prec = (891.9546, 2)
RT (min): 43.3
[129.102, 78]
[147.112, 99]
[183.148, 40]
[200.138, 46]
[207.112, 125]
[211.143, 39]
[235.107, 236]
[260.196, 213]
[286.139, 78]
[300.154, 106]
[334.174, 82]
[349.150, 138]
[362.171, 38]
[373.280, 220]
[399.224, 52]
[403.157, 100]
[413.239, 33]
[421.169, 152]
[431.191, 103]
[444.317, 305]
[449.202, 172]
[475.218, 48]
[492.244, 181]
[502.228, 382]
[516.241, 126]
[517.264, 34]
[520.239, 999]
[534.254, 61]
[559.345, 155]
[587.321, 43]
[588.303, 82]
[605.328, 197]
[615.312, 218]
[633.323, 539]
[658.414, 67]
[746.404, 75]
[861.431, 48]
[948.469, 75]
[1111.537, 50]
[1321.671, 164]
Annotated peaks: 129.102: y1-18, 147.112: y1, 207.112: a2, 235.107: b2, 349.150: b3, 948.469: y10, 1111.537: y11, 1321.671: y13
Plausible peptides:
1. SFNLPLYSGGATNSQVK (0.90)
Modifications: none | Formula: C79H123N21O26 | Calculated monoisotopic mass: 1781.8948 Da | Intensity explained: 16% | Cleavages seen: 6 of 16 | Neutral mass: 1781.895 Da | Cleavage: one end was not made by the enzyme | Order not fixed by the main ion series: S1-F2, P5-L6, S8-V16

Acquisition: Digest: trypsin. Instrument: Q Exactive HF.